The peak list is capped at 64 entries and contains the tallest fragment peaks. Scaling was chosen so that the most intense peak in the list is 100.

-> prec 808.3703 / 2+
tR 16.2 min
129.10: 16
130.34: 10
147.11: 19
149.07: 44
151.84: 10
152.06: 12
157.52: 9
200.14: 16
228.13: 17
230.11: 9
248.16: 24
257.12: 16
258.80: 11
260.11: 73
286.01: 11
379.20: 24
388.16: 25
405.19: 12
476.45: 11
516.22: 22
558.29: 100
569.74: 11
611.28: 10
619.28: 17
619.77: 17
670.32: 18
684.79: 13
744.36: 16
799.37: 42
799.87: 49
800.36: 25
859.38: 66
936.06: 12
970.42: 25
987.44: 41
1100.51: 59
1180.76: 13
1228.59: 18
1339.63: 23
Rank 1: MQQQLQGDEPANEK [99%]
Error: -2.9 ppm
Bond coverage: 7 of 13
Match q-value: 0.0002
Protein's organism: Paracoccus denitrificans
Measured neutral mass: 1614.726 Da
Peak annotations:
129.10: 16 "y1-H2O"
130.34: 10 "?"
147.11: 19 "y1"
149.07: 44 "?"
151.84: 10 "?"
152.06: 12 "?"
157.52: 9 "?"
200.14: 16 "?"
228.13: 17 "?"
230.11: 9 "?"
248.16: 24 "?"
257.12: 16 "QQ internal"
258.80: 11 "?"
260.11: 73 "b2"
286.01: 11 "?"
379.20: 24 "?"
388.16: 25 "b3"
405.19: 12 "?"
476.45: 11 "?"
516.22: 22 "b4"
558.29: 100 "y5"
569.74: 11 "?"
611.28: 10 "?"
619.28: 17 "?"
619.77: 17 "?"
670.32: 18 "y12-NH3²⁺"
684.79: 13 "?"
744.36: 16 "?"
799.37: 42 "parent-H2O²⁺"
799.87: 49 "parent-NH3²⁺"
800.36: 25 "?"
859.38: 66 "y8"
936.06: 12 "?"
970.42: 25 "y9-NH3"
987.44: 41 "y9"
1100.51: 59 "y10"
1180.76: 13 "?"
1228.59: 18 "y11"
1339.63: 23 "y12-NH3"

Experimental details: The sample analysed here came from Paracoccus denitrificans SD1. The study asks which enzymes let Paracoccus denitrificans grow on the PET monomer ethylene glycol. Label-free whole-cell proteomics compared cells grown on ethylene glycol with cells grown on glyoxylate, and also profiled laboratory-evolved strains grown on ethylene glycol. Sample details: material: cells. Peptides were generated by digestion with trypsin. Note that the data were acquired on Orbitrap Exploris 480 with HCD fragmentation.